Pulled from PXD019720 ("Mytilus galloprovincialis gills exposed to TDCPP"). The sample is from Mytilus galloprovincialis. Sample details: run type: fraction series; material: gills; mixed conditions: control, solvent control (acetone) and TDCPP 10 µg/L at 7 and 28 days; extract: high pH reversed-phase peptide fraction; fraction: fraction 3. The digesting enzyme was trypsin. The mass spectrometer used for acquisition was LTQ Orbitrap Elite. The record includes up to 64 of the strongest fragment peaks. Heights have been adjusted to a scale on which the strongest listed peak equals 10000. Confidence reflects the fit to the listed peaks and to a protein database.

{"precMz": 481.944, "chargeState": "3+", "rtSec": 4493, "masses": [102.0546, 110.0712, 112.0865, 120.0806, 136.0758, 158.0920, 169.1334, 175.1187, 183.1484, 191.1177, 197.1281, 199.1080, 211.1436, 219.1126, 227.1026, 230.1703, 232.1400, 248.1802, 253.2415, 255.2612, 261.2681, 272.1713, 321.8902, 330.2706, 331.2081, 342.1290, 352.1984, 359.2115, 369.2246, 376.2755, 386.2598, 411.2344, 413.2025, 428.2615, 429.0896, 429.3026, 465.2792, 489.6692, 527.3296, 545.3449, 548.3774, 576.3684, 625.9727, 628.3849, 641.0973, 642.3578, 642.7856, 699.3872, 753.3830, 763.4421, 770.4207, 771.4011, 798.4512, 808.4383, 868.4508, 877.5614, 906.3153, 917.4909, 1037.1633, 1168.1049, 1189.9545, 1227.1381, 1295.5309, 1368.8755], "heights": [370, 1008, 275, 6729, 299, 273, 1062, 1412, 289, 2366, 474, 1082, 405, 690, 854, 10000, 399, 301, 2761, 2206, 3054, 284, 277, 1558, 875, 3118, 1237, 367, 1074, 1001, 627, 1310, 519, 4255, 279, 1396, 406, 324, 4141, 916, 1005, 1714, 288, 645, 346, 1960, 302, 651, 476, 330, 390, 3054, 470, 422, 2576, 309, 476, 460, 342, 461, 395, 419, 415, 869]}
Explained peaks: [(175.12, "y1 +R"), (232.14, "y2 +G"), (331.21, "y3 +V"), (428.26, "y4 +P"), (527.33, "y5 +V"), (642.36, "y6 +D"), (771.40, "y7 +E"), (868.45, "y8 +P"), (219.11, "b2 +FA"), (576.37, "b3 +K(+229.16)"), (917.49, "b6 +PED"), (158.09, "y1-NH3"), (411.23, "y4-NH3"), (753.38, "y7-H2O"), (191.12, "a2"), (548.38, "a3"), (169.13, "VP-CO internal"), (197.13, "VP internal"), (199.11, "PE-CO internal"), (227.10, "PE internal"), (342.13, "PED internal"), (429.30, "AK(+229.16) internal"), (699.39, "K(+229.16)PED internal"), (102.05, "immonium E"), (112.09, "immonium R-NH3"), (120.08, "immonium F"), (230.17, "tag ion")]
Sequence: FAK(+229.16)PEDVPVGR
Estimated confidence: 0.99
Modifications: a TMT 6/10/11-plex tag on K3
Molecular formula: C63[13C]4H107N16[15N]O18
Calculated monoisotopic mass: 1442.8085 Da
Share of listed intensity explained: 67%
Backbone bonds with an ion: 9 of 10
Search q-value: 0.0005
Organism: Mytilus galloprovincialis
Observed mass: 1442.810 Da